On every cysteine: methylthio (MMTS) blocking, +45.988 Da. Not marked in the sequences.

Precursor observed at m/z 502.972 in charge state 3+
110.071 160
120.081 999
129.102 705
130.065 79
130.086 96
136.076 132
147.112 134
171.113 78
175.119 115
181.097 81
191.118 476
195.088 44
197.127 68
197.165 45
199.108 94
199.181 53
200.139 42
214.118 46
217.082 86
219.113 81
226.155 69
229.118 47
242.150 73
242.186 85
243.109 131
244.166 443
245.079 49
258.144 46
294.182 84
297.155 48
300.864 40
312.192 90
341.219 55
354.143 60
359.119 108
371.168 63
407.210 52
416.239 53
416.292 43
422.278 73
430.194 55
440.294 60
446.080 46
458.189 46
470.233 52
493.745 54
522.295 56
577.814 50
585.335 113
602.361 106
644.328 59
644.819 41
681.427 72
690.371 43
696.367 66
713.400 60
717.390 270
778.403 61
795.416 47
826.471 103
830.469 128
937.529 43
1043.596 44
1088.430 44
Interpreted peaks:
| m/z | ion |
|---|---|
| 129.102 | y1-18 |
| 244.166 | y2 |
| 147.112 | y1 |
| 585.335 | y5 |
| 826.471 | y7 |
| 130.086 | y1-17 |
| 242.186 | b2 |
| 422.278 | b4-18 |
| 681.427 | b6 |
| 226.155 | y2-18 |
| 696.367 | y6-17 |
| 440.294 | b4 |
| 713.400 | y6 |
| 341.219 | b6^2 |
Ranking:
* KIPTIQLQNQVPK, probability 0.99
Modified residues: none
Chemical formula: C68H119N19O19
Calculated monoisotopic mass: 1505.8930 Da
Share of listed intensity explained: 30%
Backbone bonds with an ion: 7 of 12
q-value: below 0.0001
Protein: LOW QUALITY PROTEIN: titin (LOC103524768, A0A3Q0IN52)
Order not fixed by the main ion series: K1-I2, P3-T4, I5-Q6, N9-V11

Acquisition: This one is from Diaphorina citri. Enzymatic digestion was performed using trypsin. Acquisition was done on Q Exactive.